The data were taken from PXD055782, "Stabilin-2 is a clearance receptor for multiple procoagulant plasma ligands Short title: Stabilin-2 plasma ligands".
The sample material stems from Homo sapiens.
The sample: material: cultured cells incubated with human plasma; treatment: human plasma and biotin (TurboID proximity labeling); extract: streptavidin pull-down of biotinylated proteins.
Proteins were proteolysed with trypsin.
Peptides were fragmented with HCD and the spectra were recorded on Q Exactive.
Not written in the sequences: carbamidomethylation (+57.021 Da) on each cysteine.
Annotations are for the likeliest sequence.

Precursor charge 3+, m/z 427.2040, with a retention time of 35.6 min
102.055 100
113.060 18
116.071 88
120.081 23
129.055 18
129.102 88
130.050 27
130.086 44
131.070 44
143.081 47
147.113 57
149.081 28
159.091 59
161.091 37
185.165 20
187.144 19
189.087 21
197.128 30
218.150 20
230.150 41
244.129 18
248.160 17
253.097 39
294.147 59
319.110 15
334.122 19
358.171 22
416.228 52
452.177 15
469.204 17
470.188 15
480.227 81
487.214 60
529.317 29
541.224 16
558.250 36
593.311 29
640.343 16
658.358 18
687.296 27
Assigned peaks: 147.113: y(1), 294.147: y(2), 480.227: y(3), 593.311: y(4), 244.129: b(2), 358.171: b(3), 487.214: b(4), 558.250: b(5), 687.296: b(6), 129.102: y(1)-H2O, 130.086: y(1)-NH3, 230.150: y(2)-CH4SO, 416.228: y(3)-CH4SO, 658.358: y(5)-CH4SO, 469.204: b(4)-H2O, 470.188: b(4)-NH3, 541.224: b(5)-NH3, 102.055: imm E, 159.091: imm W
Likeliest peptide: KDNEAEIWM[Oxidation]K
Reliability: confident
Modifications: oxidation on M9
Elemental formula: C55H86N14O19S
Theoretical neutral mass: 1278.5914 Da
Error: -1.0 ppm
Share of listed intensity explained: 59%
Cleavages seen: 8 of 9
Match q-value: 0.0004
Source protein: Protein O-mannosyl-transferase TMTC3 (TMTC3, Q6ZXV5)
Residues: 684-693
Observed mass: 1278.590 Da
Residues the ladder does not order: K1-D2